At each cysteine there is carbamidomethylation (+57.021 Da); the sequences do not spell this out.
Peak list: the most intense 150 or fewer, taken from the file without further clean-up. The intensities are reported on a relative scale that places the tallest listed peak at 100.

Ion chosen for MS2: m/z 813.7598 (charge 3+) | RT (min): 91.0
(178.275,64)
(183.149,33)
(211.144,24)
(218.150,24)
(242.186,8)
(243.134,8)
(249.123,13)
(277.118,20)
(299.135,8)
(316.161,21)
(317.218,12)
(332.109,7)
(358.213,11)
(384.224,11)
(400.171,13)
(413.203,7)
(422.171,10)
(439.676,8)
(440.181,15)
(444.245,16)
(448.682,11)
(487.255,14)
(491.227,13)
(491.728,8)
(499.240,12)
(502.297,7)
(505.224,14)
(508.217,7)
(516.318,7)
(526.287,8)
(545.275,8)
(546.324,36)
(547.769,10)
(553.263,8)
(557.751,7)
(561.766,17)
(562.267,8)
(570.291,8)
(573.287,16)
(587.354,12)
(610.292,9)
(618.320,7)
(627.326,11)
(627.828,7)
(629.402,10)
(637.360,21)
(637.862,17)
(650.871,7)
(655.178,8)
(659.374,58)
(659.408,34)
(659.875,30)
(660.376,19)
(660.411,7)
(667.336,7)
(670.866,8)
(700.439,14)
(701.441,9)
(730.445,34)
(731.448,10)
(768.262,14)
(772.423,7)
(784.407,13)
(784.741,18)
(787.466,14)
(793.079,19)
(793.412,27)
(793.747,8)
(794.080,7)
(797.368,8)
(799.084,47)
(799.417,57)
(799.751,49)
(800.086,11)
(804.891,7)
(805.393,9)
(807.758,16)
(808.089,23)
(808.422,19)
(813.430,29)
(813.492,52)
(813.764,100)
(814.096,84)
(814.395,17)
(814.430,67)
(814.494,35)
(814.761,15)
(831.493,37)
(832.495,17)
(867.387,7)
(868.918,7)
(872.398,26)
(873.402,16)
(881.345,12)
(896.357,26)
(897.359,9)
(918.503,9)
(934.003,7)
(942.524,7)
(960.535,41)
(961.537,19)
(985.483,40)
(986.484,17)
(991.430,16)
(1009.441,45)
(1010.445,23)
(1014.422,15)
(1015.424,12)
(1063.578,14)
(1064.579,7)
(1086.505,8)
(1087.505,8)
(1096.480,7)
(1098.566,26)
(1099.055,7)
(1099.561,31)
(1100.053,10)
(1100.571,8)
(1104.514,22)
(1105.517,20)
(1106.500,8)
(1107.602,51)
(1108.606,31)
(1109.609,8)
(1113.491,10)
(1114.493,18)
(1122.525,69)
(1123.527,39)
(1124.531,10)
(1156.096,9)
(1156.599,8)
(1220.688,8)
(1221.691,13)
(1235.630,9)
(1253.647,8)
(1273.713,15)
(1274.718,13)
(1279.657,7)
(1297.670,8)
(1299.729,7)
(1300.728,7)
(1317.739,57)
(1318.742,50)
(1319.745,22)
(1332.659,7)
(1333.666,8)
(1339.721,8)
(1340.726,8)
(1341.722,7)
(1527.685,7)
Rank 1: KLSDEPSDIIPLFETAITQVAK, carrying an aluminium ion in place of three protons (+23.958 Da) at an undetermined site
Probability correct: 0.90
Close rivals: none in contention
Protein match: Minichromosome maintenance protein 5 (MCM5, P29496)
Species: Saccharomyces cerevisiae
Precursor neutral mass: 2438.258 Da
Interpreted peaks: {"1122.525": "b10", "659.374": "y12++", "1317.739": "y12", "1107.602": "y10", "1318.742": "y12 13C", "1009.441": "b9", "960.535": "y9", "1123.527": "b10 13C", "831.493": "y8", "546.324": "y5", "730.445": "y7", "659.408": "y6", "183.149": "int IP-CO", "1108.606": "y10 13C", "659.875": "y12++ 13C", "896.357": "b8", "211.144": "int IP", "218.150": "y2", "1010.445": "b9 13C", "808.089": "precursor-H2O+++ 13C", "1319.745": "y12 13C2", "1104.514": "b10-H2O", "1105.517": "b10-H2O 13C", "277.118": "int FE", "961.537": "y9 13C", "808.422": "precursor-H2O+++ 13C2", "660.376": "y12++ 13C2", "832.495": "y8 13C", "561.766": "b10++", "807.758": "precursor-H2O+++", "444.245": "b4", "573.287": "b5", "991.430": "b9-H2O", "487.255": "int PLFE", "505.224": "b9++", "249.123": "int FE-CO", "317.218": "y3", "448.682": "b8++", "358.213": "int PLF", "1124.531": "b10 13C2", "731.448": "y7 13C", "897.359": "b8 13C", "805.393": "b14++ 13C", "610.292": "b11++", "242.186": "b2", "562.267": "b10++ 13C", "1220.688": "y11", "439.676": "b8-H2O++", "1333.666": "b12 13C", "1109.609": "y10 13C2", "1332.659": "b12", "942.524": "y9-H2O", "804.891": "b14++", "1299.729": "y12-H2O", "332.109": "int SDE", "660.411": "y6 13C", "1300.728": "y12-H2O 13C"}

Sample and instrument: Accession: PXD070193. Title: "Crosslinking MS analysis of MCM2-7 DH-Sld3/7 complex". Organism of origin: Saccharomyces cerevisiae. Crosslinking mass spectrometry was used to check the 3D organisation of the phosphorylated MCM2-7 double hexamer bound to Sld3-Sld7, especially the flexible Sld3/7 regions, in support of cryo-EM models. A single BS3-crosslinked preparation was digested and fractionated by size exclusion chromatography, and each fraction was analysed by LC-MS/MS, with some fractions injected twice. Sample conditions: run type: fraction series; material: purified MCM2-7 double hexamer-Sld3/Sld7 protein complex; treatment: BS3 crosslinking; dose: 5 mM BS3; extract: tryptic peptides, size exclusion enriched crosslinked peptides; fraction: SEC fraction 8. The sample was digested using trypsin. Acquired on Orbitrap Fusion Lumos.